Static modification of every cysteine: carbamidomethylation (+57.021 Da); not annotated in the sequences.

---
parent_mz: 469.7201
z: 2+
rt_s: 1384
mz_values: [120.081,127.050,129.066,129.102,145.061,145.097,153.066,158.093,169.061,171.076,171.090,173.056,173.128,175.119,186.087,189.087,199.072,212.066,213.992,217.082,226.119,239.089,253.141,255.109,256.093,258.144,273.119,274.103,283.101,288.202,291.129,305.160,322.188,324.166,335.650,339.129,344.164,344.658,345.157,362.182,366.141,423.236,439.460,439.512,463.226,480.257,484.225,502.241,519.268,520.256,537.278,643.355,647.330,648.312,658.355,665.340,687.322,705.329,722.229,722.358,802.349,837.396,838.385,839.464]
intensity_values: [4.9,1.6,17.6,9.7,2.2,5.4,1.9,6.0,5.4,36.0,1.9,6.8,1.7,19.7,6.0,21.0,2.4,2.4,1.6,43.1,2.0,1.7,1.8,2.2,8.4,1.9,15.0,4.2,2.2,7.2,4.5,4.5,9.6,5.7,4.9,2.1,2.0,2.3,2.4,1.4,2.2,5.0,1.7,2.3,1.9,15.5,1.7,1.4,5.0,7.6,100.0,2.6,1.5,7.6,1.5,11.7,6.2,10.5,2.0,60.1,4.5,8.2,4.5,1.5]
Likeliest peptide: TDGQGGTFR [almost certain, 99%]
Formula: C38H59N13O15; Calculated monoisotopic mass: 937.4254 Da; Stretches of unproven order: T1-D2
Interpreted peaks: 120.081 is imm F, 145.061 is internal-DG-CO, 158.093 is y1-NH3, 173.056 is internal-DG, 175.119 is y1, 186.087 is internal-GQ, 189.087 is a2, 199.072 is b2-H2O, 217.082 is b2, 256.093 is b3-H2O, 274.103 is b3, 305.160 is y2-NH3, 322.188 is y2, 324.166 is y6-H2O²⁺, 423.236 is y3, 463.226 is y4-NH3, 480.257 is y4, 519.268 is y5-H2O, 520.256 is y5-NH3, 537.278 is y5, 647.330 is y6-H2O, 648.312 is y6-NH3, 665.340 is y6, 705.329 is y7-NH3, 722.358 is y7

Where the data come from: Sample origin: Homo sapiens. Fragment ions were generated by HCD.